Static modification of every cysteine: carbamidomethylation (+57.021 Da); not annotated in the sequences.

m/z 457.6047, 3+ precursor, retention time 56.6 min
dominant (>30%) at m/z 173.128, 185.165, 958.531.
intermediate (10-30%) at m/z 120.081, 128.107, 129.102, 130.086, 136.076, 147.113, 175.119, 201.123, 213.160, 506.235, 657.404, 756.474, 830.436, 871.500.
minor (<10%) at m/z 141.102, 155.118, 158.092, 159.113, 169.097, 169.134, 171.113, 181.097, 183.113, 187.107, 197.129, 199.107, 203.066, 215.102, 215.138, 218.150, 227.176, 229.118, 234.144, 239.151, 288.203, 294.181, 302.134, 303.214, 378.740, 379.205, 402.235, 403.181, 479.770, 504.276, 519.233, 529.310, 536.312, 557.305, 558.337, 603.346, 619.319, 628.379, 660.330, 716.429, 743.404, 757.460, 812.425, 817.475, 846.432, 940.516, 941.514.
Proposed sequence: LVSLSDVVRPASK, probability 0.99
Mods: none; Calculated mass: 1369.7929 Da; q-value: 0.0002; Neutral mass: 1369.792 Da; Residues the ladder does not order: L1-V2, P10-A11
Identified fragments:
* 129.102 = y1-H2O+
* 130.086 = y1-NH3+
* 147.113 = y1+
* 185.165 = a2+
* 213.160 = b2+
* 234.144 = y2+
* 302.134 = int(SDV)
* 378.740 = y7++
* 402.235 = y4+
* 403.181 = int(SLSD)
* 479.770 = y9++
* 536.312 = y10++
* 558.337 = y5+
* 657.404 = y6+
* 756.474 = y7+
* 871.500 = y8+
* 940.516 = y9-H2O+
* 941.514 = y9-NH3+
* 958.531 = y9+

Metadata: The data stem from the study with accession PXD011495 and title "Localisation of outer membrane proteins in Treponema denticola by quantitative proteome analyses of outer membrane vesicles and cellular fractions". The biological material was derived from Treponema denticola ATCC 35405. Experimental condition: strain: ATCC 35405. The protease used was trypsin. The instrument in this experiment was Q Exactive.